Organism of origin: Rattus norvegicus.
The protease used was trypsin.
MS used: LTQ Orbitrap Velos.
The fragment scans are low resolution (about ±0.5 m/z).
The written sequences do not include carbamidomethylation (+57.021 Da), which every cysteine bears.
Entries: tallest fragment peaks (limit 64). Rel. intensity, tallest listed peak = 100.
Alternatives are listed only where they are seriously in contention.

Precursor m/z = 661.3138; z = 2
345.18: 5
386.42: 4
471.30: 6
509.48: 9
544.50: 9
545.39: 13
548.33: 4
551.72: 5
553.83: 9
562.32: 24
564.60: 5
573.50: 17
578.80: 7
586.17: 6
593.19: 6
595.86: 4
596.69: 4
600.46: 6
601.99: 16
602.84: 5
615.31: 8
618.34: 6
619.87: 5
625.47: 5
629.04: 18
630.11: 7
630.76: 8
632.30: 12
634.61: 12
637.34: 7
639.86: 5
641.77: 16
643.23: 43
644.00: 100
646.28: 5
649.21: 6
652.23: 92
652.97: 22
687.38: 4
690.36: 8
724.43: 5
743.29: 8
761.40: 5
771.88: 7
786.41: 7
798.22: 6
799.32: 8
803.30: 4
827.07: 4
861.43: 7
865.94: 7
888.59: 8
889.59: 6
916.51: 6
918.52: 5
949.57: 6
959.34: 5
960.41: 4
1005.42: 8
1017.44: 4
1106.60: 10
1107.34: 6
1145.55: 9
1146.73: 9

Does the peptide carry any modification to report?
Modifications to report: none.

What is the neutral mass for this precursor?
Multiplying (m/z − 1.00728) by 2 gives a neutral mass of 1320.613 Da.

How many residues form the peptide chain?
13 residues in total.

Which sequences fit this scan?
NTTSDLQKAGEGT (confident)

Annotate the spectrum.
345.18,y4-18
553.83,y11^2
562.32,y6
573.50,b11^2
601.99,b12^2
615.31,b6-17
632.30,b6
652.23,prec-18^2
690.36,y7
743.29,b7-17
786.41,y8-17
888.59,b8
918.52,y9
1005.42,y10
1106.60,y11
1145.55,b11

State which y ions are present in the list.
y6, y7, y9, y10 and y11.